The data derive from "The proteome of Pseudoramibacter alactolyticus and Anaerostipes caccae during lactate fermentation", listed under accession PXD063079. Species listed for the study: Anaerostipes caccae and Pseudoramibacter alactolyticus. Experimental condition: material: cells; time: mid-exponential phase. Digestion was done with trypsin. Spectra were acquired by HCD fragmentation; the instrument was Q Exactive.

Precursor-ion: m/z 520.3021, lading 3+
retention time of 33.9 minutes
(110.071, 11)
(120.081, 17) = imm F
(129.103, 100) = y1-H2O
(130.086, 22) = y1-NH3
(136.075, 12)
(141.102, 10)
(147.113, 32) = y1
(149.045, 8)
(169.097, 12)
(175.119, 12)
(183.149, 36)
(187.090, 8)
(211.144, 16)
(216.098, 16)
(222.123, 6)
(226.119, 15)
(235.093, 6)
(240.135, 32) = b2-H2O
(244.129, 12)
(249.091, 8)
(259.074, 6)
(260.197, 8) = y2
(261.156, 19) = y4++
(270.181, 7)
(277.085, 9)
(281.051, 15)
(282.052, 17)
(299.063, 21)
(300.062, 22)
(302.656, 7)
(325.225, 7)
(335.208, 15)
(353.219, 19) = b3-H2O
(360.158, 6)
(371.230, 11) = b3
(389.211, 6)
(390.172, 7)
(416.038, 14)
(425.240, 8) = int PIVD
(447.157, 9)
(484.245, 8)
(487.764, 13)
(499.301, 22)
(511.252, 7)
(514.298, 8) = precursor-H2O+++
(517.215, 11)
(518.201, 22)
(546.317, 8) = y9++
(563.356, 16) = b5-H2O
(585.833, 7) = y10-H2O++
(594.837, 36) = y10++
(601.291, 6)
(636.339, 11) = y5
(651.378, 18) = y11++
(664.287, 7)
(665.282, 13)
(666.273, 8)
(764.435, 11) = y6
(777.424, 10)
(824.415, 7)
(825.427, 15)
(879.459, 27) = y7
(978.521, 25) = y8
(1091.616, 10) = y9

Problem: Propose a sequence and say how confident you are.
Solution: EKLPIVDKDFNLK
Assignment confidence: 0.99

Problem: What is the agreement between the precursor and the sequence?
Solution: The theoretical value, m/z 520.2995, yields a relative error of +5.0 ppm.

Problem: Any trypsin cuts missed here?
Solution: 2: after K2 and K8.

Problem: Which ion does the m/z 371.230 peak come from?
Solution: At m/z 371.230: b3, corresponding to the first 3 residues (EKL), charge 1+.